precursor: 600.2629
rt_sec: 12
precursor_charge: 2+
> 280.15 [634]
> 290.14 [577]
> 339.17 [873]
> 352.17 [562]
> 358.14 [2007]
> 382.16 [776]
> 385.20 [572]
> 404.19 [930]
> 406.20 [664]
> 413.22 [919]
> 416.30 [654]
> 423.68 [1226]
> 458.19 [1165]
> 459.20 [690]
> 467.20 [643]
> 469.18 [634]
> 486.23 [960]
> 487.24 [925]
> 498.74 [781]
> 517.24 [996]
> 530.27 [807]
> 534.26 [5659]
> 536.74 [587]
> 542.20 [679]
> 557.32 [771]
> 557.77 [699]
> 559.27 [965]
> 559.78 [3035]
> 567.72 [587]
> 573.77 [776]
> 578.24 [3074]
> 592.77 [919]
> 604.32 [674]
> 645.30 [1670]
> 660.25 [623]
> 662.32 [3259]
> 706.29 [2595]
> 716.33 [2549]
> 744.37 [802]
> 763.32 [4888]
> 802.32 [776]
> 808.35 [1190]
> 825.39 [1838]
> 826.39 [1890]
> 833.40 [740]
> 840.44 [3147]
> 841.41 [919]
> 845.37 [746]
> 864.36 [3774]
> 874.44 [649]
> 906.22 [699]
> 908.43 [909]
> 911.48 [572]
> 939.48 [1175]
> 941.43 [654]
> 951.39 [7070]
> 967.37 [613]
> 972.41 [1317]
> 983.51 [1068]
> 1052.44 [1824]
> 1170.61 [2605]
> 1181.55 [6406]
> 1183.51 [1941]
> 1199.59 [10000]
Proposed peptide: FTSTGQC(+71.04)NDR (0.99)
Modifications: propionamide on C7
Elemental formula: C47H74N16O19S
Monoisotopic mass: 1198.5037 Da
Mass error: +6.3 ppm
Intensity explained: 25%
Source protein: Fibrillin-1 (FBN1, P35555)
Location: 1841-1850
Observed mass: 1198.511 Da
Identified fragments: 382.16 y6²⁺, 404.19 y3, 423.68 y7-H2O²⁺, 467.20 y8-H2O²⁺, 578.24 y4, 706.29 y5, 763.32 y6, 864.36 y7, 951.39 y8, 1052.44 y9

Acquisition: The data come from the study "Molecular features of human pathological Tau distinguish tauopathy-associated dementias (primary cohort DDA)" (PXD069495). The material is from Homo sapiens. Conditions of this sample: material: cerebral cortex; clinical group: chronic traumatic encephalopathy; extract: sarkosyl-insoluble fraction. Protein cleavage by trypsin. What were the spectra measured on? timsTOF Pro.